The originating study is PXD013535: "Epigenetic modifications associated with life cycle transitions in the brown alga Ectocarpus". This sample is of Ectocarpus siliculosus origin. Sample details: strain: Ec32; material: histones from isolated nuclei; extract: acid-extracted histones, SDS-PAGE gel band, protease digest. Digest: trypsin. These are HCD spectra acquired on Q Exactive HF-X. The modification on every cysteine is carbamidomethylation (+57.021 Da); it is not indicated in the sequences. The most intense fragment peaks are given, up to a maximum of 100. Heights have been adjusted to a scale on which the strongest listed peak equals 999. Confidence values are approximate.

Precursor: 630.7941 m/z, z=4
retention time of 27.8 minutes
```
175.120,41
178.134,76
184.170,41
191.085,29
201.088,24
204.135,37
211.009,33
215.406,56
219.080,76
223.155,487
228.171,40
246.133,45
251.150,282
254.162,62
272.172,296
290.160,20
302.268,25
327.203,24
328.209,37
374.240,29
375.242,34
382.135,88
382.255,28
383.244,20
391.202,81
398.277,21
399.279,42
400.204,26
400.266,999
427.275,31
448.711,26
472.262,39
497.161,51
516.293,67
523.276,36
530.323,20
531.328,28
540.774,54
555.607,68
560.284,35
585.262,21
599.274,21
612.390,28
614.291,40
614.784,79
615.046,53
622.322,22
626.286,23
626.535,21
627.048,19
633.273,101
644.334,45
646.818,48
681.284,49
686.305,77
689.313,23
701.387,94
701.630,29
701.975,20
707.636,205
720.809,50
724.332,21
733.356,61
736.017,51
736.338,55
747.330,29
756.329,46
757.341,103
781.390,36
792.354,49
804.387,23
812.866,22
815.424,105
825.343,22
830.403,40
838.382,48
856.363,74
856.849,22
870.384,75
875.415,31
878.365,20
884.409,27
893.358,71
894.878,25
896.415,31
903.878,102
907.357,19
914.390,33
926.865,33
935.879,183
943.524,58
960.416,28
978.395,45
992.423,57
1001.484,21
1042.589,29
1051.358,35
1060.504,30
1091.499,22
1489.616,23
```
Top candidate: HIGTGGM(ox)ADTRDPDALDHEDPRK
Conf.: probable
Elemental formula: C102H162N34O39S; Monoisotopic mass: 2519.1459 Da; Backbone bonds with an ion: 9 of 22; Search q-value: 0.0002; Neutral mass: 2519.147 Da; Order taken from the database: H1-I2, G3-D9, T10-D12, P13-D14, E19-D20, P21-K23
Peak assignments: a2 (223.155); b2 (251.150); int PR (254.162); b3-18 (290.160); int DHE (382.135); y3-18 (382.255); y3-17 (383.244); y6^2+ (391.202); y3 (400.266); y7^2+ (448.711); int DHED (497.161); y9^2+ (540.774); y14^3+ (555.607); b18^3+ (626.286); precursor-17^4+ (626.535); y5 (644.334); y11^2+ (646.818); b20^3+ (707.636); b14^2+ (720.809); b15-18^2+ (747.330); b15^2+ (756.329); y21^3+ (757.341); y6 (781.390); b16^2+ (812.866); b9 (856.363); b17^2+ (870.384); y7 (896.415)
Further peaks fit a co-eluting peptide: SMVKNPETNLK (2+), giving b2 (219.080); y3 (374.240); b5 (560.284); y6 (701.387); y7 (815.424); y8 (943.524); y9 (1042.589)